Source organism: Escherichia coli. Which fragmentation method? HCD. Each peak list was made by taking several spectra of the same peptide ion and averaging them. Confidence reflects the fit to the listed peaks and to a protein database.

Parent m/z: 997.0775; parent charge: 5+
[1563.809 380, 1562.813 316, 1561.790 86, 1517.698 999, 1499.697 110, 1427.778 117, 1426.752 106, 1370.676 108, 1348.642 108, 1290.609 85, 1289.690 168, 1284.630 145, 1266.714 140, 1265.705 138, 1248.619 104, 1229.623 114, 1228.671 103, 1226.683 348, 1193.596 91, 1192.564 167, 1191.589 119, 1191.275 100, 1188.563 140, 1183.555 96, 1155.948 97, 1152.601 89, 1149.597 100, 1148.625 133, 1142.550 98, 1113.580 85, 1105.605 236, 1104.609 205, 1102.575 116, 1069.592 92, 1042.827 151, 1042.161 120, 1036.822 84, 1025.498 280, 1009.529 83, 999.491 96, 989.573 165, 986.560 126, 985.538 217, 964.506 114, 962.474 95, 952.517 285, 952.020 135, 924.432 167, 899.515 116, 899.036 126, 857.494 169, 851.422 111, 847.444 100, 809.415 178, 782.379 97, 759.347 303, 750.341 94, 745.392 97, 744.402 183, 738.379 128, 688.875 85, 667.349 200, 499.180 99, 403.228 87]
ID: DGPDNPANGPRPLYNVEKDAYVLAEGQNELQVPMTYTDAAGNTFTK
Est. probability: 0.90
Modified residues: none
Molecular formula: C217H330N58O75S
Calculated mass: 4980.3512 Da
Species: Escherichia coli
Residues whose order the peaks leave open: D1-N5, P6-P12, L13-Y21, V22-L23, A24-E25, G26-E29, L30-V32, P33-Y36, G41-K46
Matched peaks:
[1563.809 380 [?], 1562.813 316 [?], 1561.790 86 [?], 1517.698 999 [y14], 1499.697 110 [y14-H2O], 1427.778 117 [?], 1426.752 106 [?], 1370.676 108 [?], 1348.642 108 [b25^2+], 1290.609 85 [?], 1289.690 168 [?], 1284.630 145 [b13-NH3], 1266.714 140 [?], 1265.705 138 [?], 1248.619 104 [b23^2+], 1229.623 114 [?], 1228.671 103 [?], 1226.683 348 [?], 1193.596 91 [?], 1192.564 167 [?], 1191.589 119 [?], 1191.275 100 [?], 1188.563 140 [b12], 1183.555 96 [b22-NH3^2+], 1155.948 97 [?], 1152.601 89 [?], 1149.597 100 [?], 1148.625 133 [?], 1142.550 98 [b21^2+], 1113.580 85 [?], 1105.605 236 [?], 1104.609 205 [?], 1102.575 116 [?], 1069.592 92 [?], 1042.827 151 [?], 1042.161 120 [b29^3+], 1036.822 84 [?], 1025.498 280 [y10], 1009.529 83 [?], 999.491 96 [?], 989.573 165 [?], 986.560 126 [?], 985.538 217 [?], 964.506 114 [?], 962.474 95 [?], 952.517 285 [?], 952.020 135 [?], 924.432 167 [y9], 899.515 116 [?], 899.036 126 [?], 857.494 169 [?], 851.422 111 [?], 847.444 100 [?], 809.415 178 [y8], 782.379 97 [?], 759.347 303 [y14^2+], 750.341 94 [y14-H2O^2+], 745.392 97 [?], 744.402 183 [?], 738.379 128 [y7], 688.875 85 [?], 667.349 200 [y6], 499.180 99 [b5], 403.228 87 [?]]